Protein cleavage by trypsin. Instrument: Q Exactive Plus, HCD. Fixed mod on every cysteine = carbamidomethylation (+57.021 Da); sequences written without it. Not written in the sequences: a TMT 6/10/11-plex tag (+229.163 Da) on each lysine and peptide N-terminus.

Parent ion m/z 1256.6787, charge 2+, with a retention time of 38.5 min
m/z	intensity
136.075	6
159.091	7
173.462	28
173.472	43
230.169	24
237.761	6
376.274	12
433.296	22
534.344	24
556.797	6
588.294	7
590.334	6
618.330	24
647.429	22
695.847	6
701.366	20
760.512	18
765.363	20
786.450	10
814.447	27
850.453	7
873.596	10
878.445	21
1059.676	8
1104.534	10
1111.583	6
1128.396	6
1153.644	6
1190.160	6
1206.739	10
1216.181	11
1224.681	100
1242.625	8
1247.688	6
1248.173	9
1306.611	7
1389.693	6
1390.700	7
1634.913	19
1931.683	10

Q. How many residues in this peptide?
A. 18 residues long.

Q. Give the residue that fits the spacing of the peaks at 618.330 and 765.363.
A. Observed 147.033, residue mass 147.035, matched to methionine (M) with oxidation.

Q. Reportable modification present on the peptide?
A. Yes, as follows: oxidation on M5.

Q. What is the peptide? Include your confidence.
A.
1. TGTEM[Oxidation]LPEAMFWLLLTGK: secure, 99%

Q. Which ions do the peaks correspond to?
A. 159.091 = immonium W, 230.169 = tag ion, 376.274 = y1+, 433.296 = y2+, 534.344 = y3+, 590.334 = a4+, 618.330 = b4+, 647.429 = y4+, 701.366 = b5-CH4SO+, 760.512 = y5+, 765.363 = b5+, 814.447 = b6-CH4SO+, 850.453 = a6+, 873.596 = y6+, 878.445 = b6+, 1059.676 = y7+, 1104.534 = b8+, 1111.583 = b9-CH4SO+, 1206.739 = y8+, 1224.681 = prec-CH4SO++, 1242.625 = b10-CH4SO+, 1247.688 = prec-H2O++, 1248.173 = prec-NH3++, 1306.611 = b10+, 1389.693 = b11-CH4SO+, 1390.700 = b11-CH4SO+ 13C, 1634.913 = y12+

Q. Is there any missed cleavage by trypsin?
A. Count: 0.

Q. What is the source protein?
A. Citrate synthase (CTHT_0010810, G0S0Q0, Chaetomium thermophilum), residues 113 to 130.

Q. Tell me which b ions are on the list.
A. b4, b5, b6, b8 and b10.

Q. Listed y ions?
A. y1, y2, y3, y4, y5, y6, y7, y8 and y12.